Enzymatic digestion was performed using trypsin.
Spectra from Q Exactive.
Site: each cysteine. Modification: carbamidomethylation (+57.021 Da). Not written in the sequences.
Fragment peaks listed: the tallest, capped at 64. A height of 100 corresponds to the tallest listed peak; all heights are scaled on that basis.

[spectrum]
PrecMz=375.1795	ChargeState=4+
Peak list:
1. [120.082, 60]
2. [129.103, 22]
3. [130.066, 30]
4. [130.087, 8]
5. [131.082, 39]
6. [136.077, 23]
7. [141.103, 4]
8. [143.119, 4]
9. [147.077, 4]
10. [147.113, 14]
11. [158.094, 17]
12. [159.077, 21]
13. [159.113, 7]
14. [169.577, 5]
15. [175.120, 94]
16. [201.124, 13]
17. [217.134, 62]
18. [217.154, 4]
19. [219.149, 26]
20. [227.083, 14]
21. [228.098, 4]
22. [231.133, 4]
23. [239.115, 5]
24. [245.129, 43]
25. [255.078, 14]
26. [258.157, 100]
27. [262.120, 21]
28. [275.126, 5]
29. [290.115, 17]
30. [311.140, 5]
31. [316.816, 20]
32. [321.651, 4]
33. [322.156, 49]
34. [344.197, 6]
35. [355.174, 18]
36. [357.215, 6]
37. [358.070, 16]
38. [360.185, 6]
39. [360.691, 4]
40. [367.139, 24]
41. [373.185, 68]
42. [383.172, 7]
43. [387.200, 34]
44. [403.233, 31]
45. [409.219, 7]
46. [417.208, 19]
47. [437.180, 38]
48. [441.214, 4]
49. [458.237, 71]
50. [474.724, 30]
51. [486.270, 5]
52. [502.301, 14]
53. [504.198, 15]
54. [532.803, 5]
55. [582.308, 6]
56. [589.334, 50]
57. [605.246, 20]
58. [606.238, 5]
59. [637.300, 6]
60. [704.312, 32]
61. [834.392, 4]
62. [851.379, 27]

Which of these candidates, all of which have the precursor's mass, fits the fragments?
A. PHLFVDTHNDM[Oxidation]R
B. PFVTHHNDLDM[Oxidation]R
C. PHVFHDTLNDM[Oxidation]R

PFVTHHNDLDM[Oxidation]R, candidate B. The b and y ions that match come to 3 for A, 10 for B and 4 for C.

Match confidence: 99%
Fragment assignments:
  175.120 y_1
  322.156 y_2
  437.180 y_3
  245.129 b_2
  344.197 b_3
  582.308 b_5
  360.185 b_6^2+
  417.208 b_7^2+
  474.724 b_8^2+
  316.816 b_8^3+
  158.094 y_1-NH3
  258.157 y_2-CH4SO
  373.185 y_3-CH4SO
  486.270 y_4-CH4SO
  217.134 a_2
  367.139 int(HND)
  504.198 int(HHND)
  120.082 immonium F